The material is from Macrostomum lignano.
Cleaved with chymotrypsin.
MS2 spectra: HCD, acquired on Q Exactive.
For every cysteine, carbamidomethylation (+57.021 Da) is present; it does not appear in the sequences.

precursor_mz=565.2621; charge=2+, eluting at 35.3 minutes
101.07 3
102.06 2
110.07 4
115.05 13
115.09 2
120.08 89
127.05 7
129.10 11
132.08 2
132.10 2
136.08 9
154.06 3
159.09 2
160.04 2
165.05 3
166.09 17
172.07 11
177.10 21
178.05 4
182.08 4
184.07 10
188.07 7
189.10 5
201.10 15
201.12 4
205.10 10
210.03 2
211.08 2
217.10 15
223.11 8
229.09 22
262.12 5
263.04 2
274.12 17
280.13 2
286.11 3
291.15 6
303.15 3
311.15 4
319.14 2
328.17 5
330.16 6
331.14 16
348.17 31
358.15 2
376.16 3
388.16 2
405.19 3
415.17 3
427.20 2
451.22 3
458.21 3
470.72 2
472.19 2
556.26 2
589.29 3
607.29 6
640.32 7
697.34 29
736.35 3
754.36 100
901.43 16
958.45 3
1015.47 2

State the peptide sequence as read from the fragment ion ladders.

Given a precursor m/z of 565.2621 and a charge of 2+, the neutral mass equals 1128.510 Da.

Reading the y ions from the C-terminus, with water plus a proton (19.018) as the start:
y1 166.09: +147.07 = F
y2 223.11: +57.02 = G
y3 280.13: +57.02 = G
y4 427.20: +147.07 = F
y6 640.32: +213.12 = a gap that may be G + R, or N + V (this step gives no order)
y7 697.34: +57.02 = G
y8 754.36: +57.02 = G
y9 901.43: +147.07 = F
y10 958.45: +57.02 = G
y11 1015.47: +57.02 = G
Mass difference, last y ion to MH+: 114.05 = possibly N, or G + G

b fragments, read from the N-terminus, starting with one proton (1.007):
b(n) 115.05: +114.04 = possibly N, or G + G
b(n) 172.07: +57.02 = G
b(n) 229.09: +57.02 = G
b(n) 376.16: +147.07 = F

Partial sequence: [114.04 Da]GGFGG[213.12 Da]FGGF.

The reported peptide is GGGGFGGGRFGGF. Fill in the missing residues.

Gap 114.04 -> GG (114.043)
Gap 213.12 -> GR (213.123)
The whole peptide comes to 1128.510 Da, against 1128.510 measured.

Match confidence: near certain, 99%
Annotated peaks: b2 = 115.05; F immonium = 120.08; b3-18 = 154.06; y1 = 166.09; b3 = 172.07; a4 = 201.10; y2-18 = 205.10; b4-18 = 211.08; y2 = 223.11; b4 = 229.09; y3-18 = 262.12; y3 = 280.13; GGGF internal = 319.14; GGGR internal = 328.17; a5 = 348.17; b5-18 = 358.15; b5 = 376.16; b6-18 = 415.17; y4 = 427.20; y9(2+) = 451.22; b7-18 = 472.19; p-18(2+) = 556.26; y6 = 640.32; y7 = 697.34; y8 = 754.36; y9 = 901.43; y10 = 958.45; y11 = 1015.47